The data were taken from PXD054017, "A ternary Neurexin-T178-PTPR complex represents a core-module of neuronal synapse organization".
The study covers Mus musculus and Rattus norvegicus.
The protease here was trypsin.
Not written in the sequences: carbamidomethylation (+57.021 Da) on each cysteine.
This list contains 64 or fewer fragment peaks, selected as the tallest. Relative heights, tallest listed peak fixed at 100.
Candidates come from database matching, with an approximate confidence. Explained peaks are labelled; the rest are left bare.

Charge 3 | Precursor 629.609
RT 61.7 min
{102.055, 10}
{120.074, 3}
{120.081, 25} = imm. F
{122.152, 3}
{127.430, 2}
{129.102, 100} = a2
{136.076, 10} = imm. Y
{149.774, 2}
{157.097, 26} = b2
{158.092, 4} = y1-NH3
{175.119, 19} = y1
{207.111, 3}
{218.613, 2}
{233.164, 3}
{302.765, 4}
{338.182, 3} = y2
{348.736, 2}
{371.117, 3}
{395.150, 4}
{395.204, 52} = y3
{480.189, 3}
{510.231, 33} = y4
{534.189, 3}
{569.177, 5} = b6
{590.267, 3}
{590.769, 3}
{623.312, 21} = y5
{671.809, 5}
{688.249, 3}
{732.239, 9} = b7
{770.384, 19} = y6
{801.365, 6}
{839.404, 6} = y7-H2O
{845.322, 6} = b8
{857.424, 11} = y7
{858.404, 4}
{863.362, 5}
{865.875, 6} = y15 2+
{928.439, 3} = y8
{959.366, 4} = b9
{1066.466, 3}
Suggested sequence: GVEGSDYINASFIDGYR with an aluminium ion in place of three protons (+23.958 Da); the site is not settled, uncertain; or GVEGSDYINASFLDGYR with an aluminium ion in place of three protons (+23.958 Da); the site is not settled, uncertain